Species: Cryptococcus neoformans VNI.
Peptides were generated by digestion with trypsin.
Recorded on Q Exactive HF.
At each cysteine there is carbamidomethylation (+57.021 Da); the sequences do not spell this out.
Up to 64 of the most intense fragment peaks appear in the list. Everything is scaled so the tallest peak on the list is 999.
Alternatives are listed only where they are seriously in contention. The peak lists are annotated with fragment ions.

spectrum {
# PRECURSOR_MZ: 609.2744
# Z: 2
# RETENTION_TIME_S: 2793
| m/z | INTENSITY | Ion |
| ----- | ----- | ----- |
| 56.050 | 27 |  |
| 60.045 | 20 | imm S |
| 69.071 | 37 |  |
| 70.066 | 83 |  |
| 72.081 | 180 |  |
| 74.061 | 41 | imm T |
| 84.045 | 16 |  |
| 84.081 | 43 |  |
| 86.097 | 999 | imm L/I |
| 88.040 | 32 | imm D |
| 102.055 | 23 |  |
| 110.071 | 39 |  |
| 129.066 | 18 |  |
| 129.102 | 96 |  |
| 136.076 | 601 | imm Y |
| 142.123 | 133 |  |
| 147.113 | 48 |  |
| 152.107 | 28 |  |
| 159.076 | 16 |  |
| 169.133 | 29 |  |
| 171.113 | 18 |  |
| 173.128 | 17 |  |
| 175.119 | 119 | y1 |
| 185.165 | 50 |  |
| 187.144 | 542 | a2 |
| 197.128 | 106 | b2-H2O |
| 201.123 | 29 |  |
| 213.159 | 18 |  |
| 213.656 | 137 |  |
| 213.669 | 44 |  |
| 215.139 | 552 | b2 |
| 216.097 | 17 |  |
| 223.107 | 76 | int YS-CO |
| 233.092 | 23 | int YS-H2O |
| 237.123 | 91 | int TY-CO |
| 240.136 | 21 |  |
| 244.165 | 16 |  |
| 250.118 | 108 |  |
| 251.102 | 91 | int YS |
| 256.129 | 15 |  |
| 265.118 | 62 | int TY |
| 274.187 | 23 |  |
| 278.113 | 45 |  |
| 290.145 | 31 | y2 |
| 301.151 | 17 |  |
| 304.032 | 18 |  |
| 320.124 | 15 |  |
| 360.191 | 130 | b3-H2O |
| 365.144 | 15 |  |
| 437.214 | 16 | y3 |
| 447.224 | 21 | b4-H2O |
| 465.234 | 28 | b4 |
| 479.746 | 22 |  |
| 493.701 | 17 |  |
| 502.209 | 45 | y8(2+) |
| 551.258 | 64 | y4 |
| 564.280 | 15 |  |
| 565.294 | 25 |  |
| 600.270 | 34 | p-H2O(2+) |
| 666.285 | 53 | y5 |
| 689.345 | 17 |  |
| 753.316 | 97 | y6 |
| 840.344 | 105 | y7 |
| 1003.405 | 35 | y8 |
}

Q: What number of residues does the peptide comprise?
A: Residues: 10.

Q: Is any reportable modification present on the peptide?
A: Nope.

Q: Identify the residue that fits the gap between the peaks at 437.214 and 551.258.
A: The step is 114.044; asparagine (N) has residue mass 114.043 and matches it.

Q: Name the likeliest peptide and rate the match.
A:
1. ITYSSDNFDR: 99%

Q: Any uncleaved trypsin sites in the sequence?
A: No missed sites.

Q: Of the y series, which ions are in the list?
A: y1, y2, y3, y4, y5, y6, y7 and y8.

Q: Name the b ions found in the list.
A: b2 and b4.